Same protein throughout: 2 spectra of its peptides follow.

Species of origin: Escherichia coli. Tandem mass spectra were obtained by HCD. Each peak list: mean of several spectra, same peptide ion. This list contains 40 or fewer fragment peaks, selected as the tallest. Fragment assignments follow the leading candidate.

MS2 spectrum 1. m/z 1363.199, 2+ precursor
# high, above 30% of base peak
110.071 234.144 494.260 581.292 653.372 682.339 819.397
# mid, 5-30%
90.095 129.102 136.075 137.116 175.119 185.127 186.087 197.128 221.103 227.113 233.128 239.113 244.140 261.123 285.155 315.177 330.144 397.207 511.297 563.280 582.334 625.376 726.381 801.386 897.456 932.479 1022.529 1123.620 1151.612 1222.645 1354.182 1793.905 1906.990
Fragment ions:
234.144: y2
397.207: y3
494.260: y4
581.292: y5
682.339: y6
819.397: y7
932.479: y8
244.140: b2
315.177: b3
511.297: b5
582.334: b6
653.372: b7
1151.612: b12
1222.645: b13
726.381: b16++
1793.905: b19
897.456: b19++
1906.990: b20
1022.529: b21++
129.102: y1-H2O
563.280: y5-H2O
801.386: y7-H2O
227.113: b2-NH3
625.376: a7
1123.620: a12
1354.182: prec-H2O++
197.128: internal PV
221.103: internal HT-H2O
233.128: internal PY-CO
239.113: internal HT
261.123: internal PY
285.155: internal AVN
110.071: immonium H
136.075: immonium Y
What it could be:
1) SRAPVAAPSQSVATGAVNEIHTSPYSK (near certain, 99%)

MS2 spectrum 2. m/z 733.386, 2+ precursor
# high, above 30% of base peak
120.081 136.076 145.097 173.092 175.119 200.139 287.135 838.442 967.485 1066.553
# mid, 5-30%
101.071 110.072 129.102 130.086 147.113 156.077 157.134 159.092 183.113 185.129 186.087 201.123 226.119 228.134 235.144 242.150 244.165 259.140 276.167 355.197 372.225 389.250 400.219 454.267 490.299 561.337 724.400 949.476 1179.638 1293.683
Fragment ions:
175.119: y1
276.167: y2
389.250: y3
490.299: y4
561.337: y5
724.400: y6
838.442: y7
967.485: y8
1066.553: y9
1179.638: y10
1293.683: y11
173.092: b2
287.135: b3
400.219: b4
372.225: y3-NH3
949.476: y8-H2O
145.097: a2
259.140: a3
186.087: internal AN
200.139: internal NI-CO
228.134: internal NI
136.076: immonium Y
What it could be:
1) TANIVENYATLTR (near certain, 99%)

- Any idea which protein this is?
  Sulfite reductase [NADPH] flavoprotein alpha-component (cysJ, P38038).

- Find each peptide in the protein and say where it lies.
  SRAPVAAPSQSVATGAVNEIHTSPYSK (207-233), TANIVENYATLTR (325-337).

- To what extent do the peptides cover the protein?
  40 out of 599 residues (7%).